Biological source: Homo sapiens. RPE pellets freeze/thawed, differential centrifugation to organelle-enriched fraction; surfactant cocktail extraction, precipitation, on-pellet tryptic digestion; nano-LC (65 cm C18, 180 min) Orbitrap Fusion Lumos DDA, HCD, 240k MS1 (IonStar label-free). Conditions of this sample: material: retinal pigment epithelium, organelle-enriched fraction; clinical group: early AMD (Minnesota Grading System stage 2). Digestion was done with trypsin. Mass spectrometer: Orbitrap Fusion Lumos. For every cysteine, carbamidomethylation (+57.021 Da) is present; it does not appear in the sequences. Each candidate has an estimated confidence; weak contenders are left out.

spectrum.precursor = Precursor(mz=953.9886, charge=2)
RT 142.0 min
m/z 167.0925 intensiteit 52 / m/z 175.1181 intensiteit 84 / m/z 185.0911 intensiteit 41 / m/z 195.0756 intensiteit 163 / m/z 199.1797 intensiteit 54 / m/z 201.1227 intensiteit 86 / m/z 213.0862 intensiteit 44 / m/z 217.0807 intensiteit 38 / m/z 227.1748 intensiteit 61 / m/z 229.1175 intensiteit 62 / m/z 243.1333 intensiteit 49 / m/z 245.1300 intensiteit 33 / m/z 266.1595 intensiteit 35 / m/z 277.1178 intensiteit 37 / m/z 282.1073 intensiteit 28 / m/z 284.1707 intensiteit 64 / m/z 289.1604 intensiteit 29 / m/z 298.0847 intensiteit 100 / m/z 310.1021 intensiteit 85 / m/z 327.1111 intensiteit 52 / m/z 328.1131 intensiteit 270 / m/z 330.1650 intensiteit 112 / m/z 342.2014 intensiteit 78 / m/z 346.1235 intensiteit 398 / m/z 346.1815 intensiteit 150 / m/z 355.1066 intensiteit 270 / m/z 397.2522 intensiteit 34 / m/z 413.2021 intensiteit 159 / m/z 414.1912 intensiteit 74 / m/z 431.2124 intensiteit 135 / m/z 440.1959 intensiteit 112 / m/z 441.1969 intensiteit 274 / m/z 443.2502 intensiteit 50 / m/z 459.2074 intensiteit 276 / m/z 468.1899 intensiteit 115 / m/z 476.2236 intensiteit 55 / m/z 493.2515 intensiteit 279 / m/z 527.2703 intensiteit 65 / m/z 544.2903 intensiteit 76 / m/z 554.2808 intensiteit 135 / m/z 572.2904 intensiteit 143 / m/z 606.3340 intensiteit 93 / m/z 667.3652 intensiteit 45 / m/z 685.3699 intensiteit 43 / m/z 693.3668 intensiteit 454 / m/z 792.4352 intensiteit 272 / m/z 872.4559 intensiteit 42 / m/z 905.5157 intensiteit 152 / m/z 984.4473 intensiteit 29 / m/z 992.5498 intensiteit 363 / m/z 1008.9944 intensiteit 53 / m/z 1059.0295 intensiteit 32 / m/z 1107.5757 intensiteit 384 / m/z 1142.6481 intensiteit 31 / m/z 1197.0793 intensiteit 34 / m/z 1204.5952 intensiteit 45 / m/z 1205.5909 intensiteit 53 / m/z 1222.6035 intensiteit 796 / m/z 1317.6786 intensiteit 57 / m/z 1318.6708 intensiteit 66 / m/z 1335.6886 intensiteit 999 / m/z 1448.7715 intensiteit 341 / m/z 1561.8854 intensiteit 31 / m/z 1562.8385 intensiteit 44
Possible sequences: {"ETDLLLDDSLVSIFGNR": 0.99}
Chemical formula: C83H135N21O30 | Error: -3.0 ppm | Explained intensity: 79% | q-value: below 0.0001 | Species: Homo sapiens | Precursor neutral mass: 1905.963 Da | Order not fixed by the main ion series: E1-D3
Labelled peaks: 1335.69: y12+, 1222.60: y11+, 693.37: y6+, 346.12: b3+, 1107.58: y10+, 992.55: y9+, 1448.77: y13+, 493.25: y4+, 459.21: b4+, 441.20: b4-H2O+, 792.44: y7+, 328.11: b3-H2O+, 905.52: y8+, 346.18: y3+, 572.29: b5+, 431.21: a4+, 554.28: b5-H2O+, 330.17: internal TDL, 606.33: y5+, 201.12: internal SL, 175.12: y1+, 342.20: internal DLL, 1318.67: y12-NH3+, 229.12: internal DL, 227.17: internal LL, 1317.68: y12-H2O+, 476.22: y4-NH3+, 199.18: internal LL-CO, 1205.59: y11-H2O+ M+1, 443.25: internal TDLL, 1204.60: y11-H2O+, 667.37: b6-H2O+, 213.09: b2-H2O+, 685.37: b6+, 217.08: internal TD, 984.45: b9-H2O+, 289.16: y2+